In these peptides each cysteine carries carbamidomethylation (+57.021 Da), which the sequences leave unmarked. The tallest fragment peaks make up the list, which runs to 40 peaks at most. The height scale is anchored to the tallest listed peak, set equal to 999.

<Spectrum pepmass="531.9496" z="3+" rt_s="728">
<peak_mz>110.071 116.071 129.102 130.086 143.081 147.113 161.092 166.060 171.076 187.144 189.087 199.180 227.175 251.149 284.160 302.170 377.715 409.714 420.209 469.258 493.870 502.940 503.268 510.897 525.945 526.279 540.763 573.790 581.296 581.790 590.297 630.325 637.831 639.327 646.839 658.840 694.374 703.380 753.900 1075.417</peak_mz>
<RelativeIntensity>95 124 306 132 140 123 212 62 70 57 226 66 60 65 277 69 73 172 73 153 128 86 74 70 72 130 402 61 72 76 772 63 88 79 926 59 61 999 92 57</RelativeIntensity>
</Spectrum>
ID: STLIVHERTHSGEK (secure, 99%)
Modifications: none; Monoisotopic mass: 1592.8271 Da; Precursor error: -0.1 ppm; Matched intensity: 80%
Ion assignments: 110.071 (imm H); 129.102 (y1-18); 130.086 (y1-17); 147.113 (y1); 161.092 (a2); 171.076 (b2-18); 189.087 (b2); 199.180 (LI-28 internal); 227.175 (LI internal); 284.160 (b3-18); 302.170 (b3); 420.209 (y4); 469.258 (y12^3); 502.940 (y13^3); 525.945 (parent-18^3); 526.279 (parent-17^3); 540.763 (y9^2); 581.296 (y10-18^2); 590.297 (y10^2); 637.831 (y11-18^2); 646.839 (y11^2); 694.374 (y12-18^2); 703.380 (y12^2); 753.900 (y13^2)

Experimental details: The sample: run type: standard. Precursors were fragmented using HCD. The peptides are synthetic standards.